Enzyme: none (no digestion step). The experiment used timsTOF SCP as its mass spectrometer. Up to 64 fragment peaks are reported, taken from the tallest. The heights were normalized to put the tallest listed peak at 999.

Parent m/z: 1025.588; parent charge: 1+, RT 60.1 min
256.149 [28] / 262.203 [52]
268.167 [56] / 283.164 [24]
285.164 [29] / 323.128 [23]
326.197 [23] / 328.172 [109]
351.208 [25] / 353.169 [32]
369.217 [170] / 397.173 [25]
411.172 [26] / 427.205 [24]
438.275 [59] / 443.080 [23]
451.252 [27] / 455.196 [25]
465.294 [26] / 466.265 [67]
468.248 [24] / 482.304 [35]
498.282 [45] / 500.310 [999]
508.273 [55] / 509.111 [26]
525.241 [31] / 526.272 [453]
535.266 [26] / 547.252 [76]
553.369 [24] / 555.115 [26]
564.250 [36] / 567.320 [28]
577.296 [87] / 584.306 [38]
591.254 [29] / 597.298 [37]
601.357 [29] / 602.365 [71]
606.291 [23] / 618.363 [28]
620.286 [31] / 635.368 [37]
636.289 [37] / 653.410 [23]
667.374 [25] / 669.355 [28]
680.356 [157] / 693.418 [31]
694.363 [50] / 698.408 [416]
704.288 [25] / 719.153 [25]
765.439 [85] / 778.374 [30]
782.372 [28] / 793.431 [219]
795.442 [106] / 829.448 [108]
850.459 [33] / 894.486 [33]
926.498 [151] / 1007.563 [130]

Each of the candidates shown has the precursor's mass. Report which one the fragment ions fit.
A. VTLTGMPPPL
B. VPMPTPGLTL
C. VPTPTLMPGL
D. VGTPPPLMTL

Choice B, VPMPTPGLTL. Ion matches (b and y): 3 for A, 10 for B, 3 for C and 3 for D.

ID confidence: 99%
Ions assigned: y5 (500.310) | b5 (526.272) | y7 (698.408) | b8 (793.431) | int. TPGL (369.217) | b7 (680.356) | y9 (926.498) | precursor-H2O (1007.563) | b3 (328.172) | y8 (829.448) | a8 (765.439) | int. PTPGL (466.265) | int. PGL (268.167) | b5-H2O (508.273) | a5 (498.282) | y5-H2O (482.304) | b9 (894.486) | y6 (601.357) | int. PTPGLT (567.320) | int. PMPT (427.205)